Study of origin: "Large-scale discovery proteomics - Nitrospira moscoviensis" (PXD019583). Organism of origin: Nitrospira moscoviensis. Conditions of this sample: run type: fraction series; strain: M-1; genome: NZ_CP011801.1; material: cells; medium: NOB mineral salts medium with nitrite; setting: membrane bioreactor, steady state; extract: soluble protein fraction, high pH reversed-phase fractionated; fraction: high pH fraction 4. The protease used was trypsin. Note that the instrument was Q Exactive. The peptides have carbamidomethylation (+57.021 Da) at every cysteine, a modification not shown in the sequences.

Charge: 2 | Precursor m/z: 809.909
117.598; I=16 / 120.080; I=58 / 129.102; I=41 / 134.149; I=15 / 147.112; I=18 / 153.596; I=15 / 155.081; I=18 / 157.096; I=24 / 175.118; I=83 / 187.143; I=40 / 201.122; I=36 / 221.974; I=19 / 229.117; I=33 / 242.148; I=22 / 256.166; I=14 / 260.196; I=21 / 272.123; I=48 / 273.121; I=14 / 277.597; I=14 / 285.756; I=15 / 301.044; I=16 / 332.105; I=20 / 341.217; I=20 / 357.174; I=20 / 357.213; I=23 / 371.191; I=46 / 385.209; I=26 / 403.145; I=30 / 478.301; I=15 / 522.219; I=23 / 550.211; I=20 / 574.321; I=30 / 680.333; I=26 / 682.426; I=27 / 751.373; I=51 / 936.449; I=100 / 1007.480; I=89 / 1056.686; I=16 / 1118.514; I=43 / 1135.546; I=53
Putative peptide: VGVDLQAGQAGSFVDR 0.99
Mods: none | Calculated mass: 1617.8111 Da | Explained intensity: 66% | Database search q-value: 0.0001 | Order not fixed by the main ion series: V1-G2, G8-Q9, G11-D15
What each peak is:
Imm-F	120.080
a2	129.102
b2	157.096
y1	175.118
int DL-28	201.122
int DL	229.117
int LQ	242.148
b3	256.166
int GVD	272.123
y2-17	273.121
int DLQ	357.174
b4	371.191
int GVDL	385.209
y6	680.333
y7	751.373
y9	936.449
y10	1007.480
y11-17	1118.514
y11	1135.546